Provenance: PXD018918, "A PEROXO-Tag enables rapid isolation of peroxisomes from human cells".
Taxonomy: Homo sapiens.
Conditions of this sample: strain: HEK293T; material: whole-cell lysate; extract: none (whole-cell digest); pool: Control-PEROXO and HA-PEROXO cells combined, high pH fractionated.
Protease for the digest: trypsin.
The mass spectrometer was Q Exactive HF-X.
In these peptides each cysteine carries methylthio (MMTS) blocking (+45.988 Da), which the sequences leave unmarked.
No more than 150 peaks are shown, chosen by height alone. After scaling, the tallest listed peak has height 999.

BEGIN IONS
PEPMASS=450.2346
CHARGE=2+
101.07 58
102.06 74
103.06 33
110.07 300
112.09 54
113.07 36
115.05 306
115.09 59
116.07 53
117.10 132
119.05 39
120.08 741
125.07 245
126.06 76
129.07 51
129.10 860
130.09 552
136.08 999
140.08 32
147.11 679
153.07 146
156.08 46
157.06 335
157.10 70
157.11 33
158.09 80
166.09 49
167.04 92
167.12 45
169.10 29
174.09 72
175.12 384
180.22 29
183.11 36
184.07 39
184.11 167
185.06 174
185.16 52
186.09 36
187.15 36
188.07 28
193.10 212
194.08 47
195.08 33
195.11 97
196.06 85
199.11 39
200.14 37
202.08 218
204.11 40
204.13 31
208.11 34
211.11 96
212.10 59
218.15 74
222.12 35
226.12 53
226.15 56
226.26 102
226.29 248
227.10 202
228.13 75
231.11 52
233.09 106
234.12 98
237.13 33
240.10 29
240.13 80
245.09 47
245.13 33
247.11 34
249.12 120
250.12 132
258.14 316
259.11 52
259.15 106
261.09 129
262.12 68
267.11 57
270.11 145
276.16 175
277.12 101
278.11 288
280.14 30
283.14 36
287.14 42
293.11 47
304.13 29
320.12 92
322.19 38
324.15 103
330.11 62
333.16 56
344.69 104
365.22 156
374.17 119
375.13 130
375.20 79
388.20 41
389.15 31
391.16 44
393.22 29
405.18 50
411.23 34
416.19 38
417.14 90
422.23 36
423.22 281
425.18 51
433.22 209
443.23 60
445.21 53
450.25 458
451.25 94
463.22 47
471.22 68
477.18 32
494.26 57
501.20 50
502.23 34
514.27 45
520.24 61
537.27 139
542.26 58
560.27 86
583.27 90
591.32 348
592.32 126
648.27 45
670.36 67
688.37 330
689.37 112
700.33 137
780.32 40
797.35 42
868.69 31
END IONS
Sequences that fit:
1. NPPPEFAK, 99%
Modified residues: none
Elemental formula: C42H62N10O12
Calculated mass: 898.4549 Da
Share of listed intensity explained: 31%
Species: Homo sapiens
Neutral mass: 898.455 Da
Residues the ladder does not order: none
Annotated peaks: imm E (102.06), imm F (120.08), y1-H2O+ (129.10), y1-NH3+ (130.09), y1+ (147.11), a2+ (184.11), b2-NH3+ (195.08), y2-H2O+ (200.14), b2+ (212.10), y2+ (218.15), PPE internal (324.15), y6++ (344.69), y3+ (365.22), PEF internal (374.17), b4-H2O+ (388.20), y7++ (393.22), PEFA internal (445.21), PPEF internal (471.22), y4+ (494.26), PPEFA internal (542.26), y5+ (591.32), y5+ isotope (592.32), y6-H2O+ (670.36), y6+ (688.37), y6+ isotope (689.37)